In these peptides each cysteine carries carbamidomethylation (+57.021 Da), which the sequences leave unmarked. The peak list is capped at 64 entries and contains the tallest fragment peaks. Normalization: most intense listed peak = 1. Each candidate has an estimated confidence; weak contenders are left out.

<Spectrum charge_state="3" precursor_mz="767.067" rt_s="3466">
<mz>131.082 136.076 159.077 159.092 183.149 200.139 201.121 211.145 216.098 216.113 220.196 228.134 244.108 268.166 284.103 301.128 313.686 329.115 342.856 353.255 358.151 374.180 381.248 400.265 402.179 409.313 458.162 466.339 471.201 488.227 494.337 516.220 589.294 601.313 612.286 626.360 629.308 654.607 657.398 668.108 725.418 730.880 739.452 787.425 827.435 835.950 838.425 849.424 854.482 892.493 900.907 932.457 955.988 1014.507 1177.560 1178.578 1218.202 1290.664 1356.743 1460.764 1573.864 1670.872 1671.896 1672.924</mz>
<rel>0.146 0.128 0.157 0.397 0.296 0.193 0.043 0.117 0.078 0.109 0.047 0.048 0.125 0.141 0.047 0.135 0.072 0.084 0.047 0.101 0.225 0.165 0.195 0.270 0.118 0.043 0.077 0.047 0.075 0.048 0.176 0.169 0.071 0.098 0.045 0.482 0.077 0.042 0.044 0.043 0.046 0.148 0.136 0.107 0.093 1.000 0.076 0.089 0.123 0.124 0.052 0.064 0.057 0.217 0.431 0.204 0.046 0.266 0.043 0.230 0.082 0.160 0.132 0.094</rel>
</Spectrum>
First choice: SAGWNIPIGLLYCDLPEPRK 99%
Mods: only the fixed ones | Theoretical neutral mass: 2298.1831 Da | Protein match: Serotransferrin (TF, P02787) | Organism: Homo sapiens | Neutral mass: 2298.179 Da
Fragment annotation: 400.265 is y3, 626.360 is y5, 313.686 is y5^2, 739.452 is y6, 854.482 is y7, 1014.507 is y8, 1177.560 is y9, 589.294 is y9^2, 1290.664 is y10, 1460.764 is y12, 730.880 is y12^2, 1573.864 is y13, 787.425 is y13^2, 1670.872 is y14, 835.950 is y14^2, 892.493 is y15^2, 159.077 is b2, 216.098 is b3, 402.179 is b4, 516.220 is b5, 629.308 is b6, 827.435 is y14-NH3^2, 612.286 is b6-NH3, 131.082 is a2, 374.180 is a4, 488.227 is a5, 601.313 is a6, 183.149 is int(IP-CO), 200.139 is int(NI-CO), 211.145 is int(IP), 216.113 is int(GW-CO), 228.134 is int(NI), 244.108 is int(GW), 268.166 is int(PIG), 301.128 is int(WN), 358.151 is int(GWN), 381.248 is int(IPIG), 494.337 is int(PIGLL), 657.398 is int(PIGLLY), 136.076 is imm(Y), 159.092 is imm(W)

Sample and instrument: Source organism: Homo sapiens. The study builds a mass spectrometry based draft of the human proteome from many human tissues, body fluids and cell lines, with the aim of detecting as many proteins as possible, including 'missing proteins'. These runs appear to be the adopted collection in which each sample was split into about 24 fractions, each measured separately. The digestion used trypsin. Fragmentation was carried out by HCD.